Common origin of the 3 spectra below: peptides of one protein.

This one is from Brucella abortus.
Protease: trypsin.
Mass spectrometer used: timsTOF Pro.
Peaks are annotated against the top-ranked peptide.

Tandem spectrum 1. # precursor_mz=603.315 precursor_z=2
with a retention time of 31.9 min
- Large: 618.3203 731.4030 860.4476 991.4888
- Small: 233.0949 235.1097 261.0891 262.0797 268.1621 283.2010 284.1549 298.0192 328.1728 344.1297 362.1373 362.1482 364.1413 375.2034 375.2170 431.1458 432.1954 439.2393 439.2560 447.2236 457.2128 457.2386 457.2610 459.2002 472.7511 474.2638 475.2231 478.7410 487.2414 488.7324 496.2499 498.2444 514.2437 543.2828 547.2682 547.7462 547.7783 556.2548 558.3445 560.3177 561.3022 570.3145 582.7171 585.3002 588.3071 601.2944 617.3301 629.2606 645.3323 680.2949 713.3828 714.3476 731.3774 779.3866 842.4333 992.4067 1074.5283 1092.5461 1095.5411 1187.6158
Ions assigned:
375.20	y3
474.26	y4
561.30	y5
618.32	y6
731.40	y7
860.45	y8
991.49	y9
496.25	y9²⁺
1092.55	y10
475.22	b4
588.31	b5
645.33	b6
457.24	y4-NH3
543.28	y5-H2O
601.29	y6-NH3
713.38	y7-H2O
842.43	y8-H2O
487.24	y9-H2O²⁺
1074.53	y10-H2O
328.17	b3-H2O
457.21	b4-H2O
714.35	b7-H2O
617.33	a6
233.09	int(TM)
261.09	int(ME)
344.13	int(TME-H2O)
362.14	int(TME)
Best candidate: ITMELGSVEAR - 0.99

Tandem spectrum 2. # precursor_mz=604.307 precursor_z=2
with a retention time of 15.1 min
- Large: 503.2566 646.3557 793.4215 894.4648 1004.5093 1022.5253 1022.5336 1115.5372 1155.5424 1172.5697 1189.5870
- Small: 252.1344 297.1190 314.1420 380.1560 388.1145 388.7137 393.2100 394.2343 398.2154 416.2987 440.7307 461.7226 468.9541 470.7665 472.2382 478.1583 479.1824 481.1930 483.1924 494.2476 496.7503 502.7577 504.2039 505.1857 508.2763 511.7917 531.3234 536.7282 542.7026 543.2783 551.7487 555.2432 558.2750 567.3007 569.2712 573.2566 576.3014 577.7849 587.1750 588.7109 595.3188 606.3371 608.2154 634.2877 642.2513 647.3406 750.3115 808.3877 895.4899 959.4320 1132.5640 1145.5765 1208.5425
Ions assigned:
416.30	y3
531.32	y4
646.36	y5
793.42	y6
894.46	y7
1022.53	y8
314.14	b3
1004.51	y8-H2O
502.76	y8-H2O²⁺
503.26	y8-NH3²⁺
1132.56	y9-H2O
297.12	b3-NH3
472.24	int(DDIK)
Best candidate: GQQTFDDIKR - 0.99

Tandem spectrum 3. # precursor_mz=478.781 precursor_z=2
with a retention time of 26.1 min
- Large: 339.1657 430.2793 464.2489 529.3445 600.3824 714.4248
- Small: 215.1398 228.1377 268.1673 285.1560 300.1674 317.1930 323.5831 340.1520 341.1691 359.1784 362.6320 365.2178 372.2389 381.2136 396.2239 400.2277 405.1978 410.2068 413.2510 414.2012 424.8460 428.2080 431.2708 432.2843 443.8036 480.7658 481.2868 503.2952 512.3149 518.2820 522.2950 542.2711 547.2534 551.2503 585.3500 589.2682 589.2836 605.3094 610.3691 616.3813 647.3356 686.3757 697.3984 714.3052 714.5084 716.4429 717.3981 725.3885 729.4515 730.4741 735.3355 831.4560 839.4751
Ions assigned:
317.19	y3
430.28	y4
529.34	y5
600.38	y6
714.42	y7
300.17	y3-NH3
413.25	y4-NH3
512.31	y5-NH3
697.40	y7-NH3
339.17	b3-H2O
340.15	b3-NH3
410.21	b4-H2O
215.14	a2
285.16	int(NAV)
Best candidate: ELNAVLAAR - 0.99

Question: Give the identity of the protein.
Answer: Kinesin (BruAb1_1029, Q57DA5).